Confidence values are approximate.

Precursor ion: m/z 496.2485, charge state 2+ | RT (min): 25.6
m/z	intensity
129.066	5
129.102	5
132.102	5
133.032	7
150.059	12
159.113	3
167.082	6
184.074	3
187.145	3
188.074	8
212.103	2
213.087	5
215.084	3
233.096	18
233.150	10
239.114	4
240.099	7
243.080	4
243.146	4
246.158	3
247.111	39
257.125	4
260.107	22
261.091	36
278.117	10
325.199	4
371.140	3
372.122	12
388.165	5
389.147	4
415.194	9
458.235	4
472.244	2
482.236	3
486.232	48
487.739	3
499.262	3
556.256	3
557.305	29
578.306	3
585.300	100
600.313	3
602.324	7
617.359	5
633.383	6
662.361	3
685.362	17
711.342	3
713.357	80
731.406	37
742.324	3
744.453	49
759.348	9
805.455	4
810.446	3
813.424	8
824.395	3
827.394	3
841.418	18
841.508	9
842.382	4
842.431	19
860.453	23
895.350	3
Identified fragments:
132.102 → y1
233.096 → a2
233.150 → y2
243.080 → b2-18
257.125 → internal-AGQ
261.091 → b2
472.244 → y5-17
487.739 → precursor-17^2
556.256 → b5-18
617.359 → y6
731.406 → y7
742.324 → b7-17
759.348 → b7
842.382 → b8-18
842.431 → y8-18
860.453 → y8
Call: MENKAGQTL [99%]
Cleavages seen: 5 of 8
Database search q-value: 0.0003
Species: Homo sapiens
Neutral mass: 990.482 Da
Residues whose order the peaks leave open: K4-Q7
Apparently also in the isolation window: REEAVQQM/2 at m/z 495.74, with y1 150.059, y2 278.117, b3 415.194, b4 486.232, b5 585.300, b6 713.357, b7 841.418

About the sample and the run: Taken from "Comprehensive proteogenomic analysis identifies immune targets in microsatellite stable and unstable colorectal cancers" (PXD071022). Species: Homo sapiens. Frozen tumour tissue was homogenised and lysed in CHAPS. MHC I complexes were immunoprecipitated with W6/32, eluted with acid and peptides desalted on C18 stage tips. Runs used a nanoLC Aurora 25 cm C18 column with a 106 min gradient on an Orbitrap Ascend in DDA mode. The sample: material: primary tumor tissue (large intestine); clinical group: colorectal adenocarcinoma; extract: HLA class I peptides (W6/32 immunoprecipitation). These are peptides measured without any protease digest. The mass spectrometer used for acquisition was Orbitrap Ascend.